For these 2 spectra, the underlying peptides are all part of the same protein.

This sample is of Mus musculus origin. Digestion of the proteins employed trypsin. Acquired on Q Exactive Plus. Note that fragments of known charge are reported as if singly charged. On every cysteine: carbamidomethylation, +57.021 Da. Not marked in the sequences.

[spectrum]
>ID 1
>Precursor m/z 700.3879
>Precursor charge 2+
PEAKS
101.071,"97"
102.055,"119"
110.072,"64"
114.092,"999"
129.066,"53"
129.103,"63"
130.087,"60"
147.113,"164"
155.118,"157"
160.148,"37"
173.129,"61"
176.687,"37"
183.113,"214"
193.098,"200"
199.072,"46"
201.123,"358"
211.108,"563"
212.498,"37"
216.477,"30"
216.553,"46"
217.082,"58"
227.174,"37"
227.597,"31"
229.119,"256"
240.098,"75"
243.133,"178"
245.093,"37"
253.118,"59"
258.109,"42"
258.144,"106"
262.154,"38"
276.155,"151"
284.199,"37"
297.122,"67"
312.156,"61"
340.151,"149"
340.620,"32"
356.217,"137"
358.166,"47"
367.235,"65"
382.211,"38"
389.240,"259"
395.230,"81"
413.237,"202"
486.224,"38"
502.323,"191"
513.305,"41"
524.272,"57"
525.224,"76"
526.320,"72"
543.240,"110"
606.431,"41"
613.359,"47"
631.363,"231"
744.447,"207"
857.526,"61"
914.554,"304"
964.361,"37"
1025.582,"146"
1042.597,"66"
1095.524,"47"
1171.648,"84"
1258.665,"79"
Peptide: [+42.0106]-VSEQGLIEILEK
Certainty: 85%
Lower-ranked matches: anything else [15%]
Fragment matches:
a1	114.092
b2-H2O	211.108
a2	201.123
y8	914.554
y3	389.240
b2	229.119
y5	631.363
y6	744.447
int GLIE	413.237
y4	502.323
int IE	243.133
y1	147.113
y2	276.155
b3-H2O	340.151
y9-NH3	1025.582
int LIE	356.217
immonium E	102.055
b5	543.240
y2-H2O	258.144
immonium Q	101.071
y10	1171.648
y11	1258.665
b5-H2O	525.224
int EQ-H2O	240.098
y9	1042.597
y1-H2O	129.103
y7	857.526
y1-NH3	130.087
int SE	217.082
y5-H2O	613.359
b3	358.166
int SE-H2O	199.072
int EQ	258.109
y9-NH3(2+)	513.305
b4	486.224
int GLI	284.199
int LI	227.174

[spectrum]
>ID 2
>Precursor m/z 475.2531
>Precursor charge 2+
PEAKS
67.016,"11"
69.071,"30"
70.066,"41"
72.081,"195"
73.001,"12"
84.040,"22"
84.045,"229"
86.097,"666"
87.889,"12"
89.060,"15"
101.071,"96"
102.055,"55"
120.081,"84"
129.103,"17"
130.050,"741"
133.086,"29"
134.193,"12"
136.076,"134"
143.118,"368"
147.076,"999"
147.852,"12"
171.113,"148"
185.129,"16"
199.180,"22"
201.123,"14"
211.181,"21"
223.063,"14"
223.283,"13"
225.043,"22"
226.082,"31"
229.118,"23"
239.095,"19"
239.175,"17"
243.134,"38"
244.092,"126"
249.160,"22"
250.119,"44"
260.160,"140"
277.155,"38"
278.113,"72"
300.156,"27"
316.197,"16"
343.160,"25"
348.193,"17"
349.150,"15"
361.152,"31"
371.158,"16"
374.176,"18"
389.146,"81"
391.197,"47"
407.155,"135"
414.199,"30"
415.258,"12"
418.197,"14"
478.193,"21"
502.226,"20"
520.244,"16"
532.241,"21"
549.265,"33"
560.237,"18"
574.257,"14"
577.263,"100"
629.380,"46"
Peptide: AVENYLIQ
Certainty: 98%
Lower-ranked matches: none
Fragment matches:
y1	147.076
y1-NH3	130.050
immonium L/I	86.097
a2	143.118
immonium E-H2O	84.045
immonium V	72.081
b2	171.113
y2	260.160
int ENY	407.155
immonium Y	136.076
int EN	244.092
b5	577.263
immonium Q	101.071
int ENY-H2O	389.146
int NY	278.113
immonium E	102.055
int NYL	391.197
int NY-CO	250.119
int YL	277.155
y2-NH3	243.134
a5	549.265
int EN-H2O	226.082
b4	414.199
b3	300.156
int VEN	343.160
int VE	229.118
int YL-CO	249.160
b5-NH3	560.237
int ENYL	520.244
int VE-CO	201.123

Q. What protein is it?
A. Programmed cell death protein 5 (Pdcd5, P56812).

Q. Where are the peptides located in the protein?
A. AVENYLIQ (69-76), VSEQGLIEILEK (87-98).

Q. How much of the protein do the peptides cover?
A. Sequence coverage: 20/126 residues, 16%.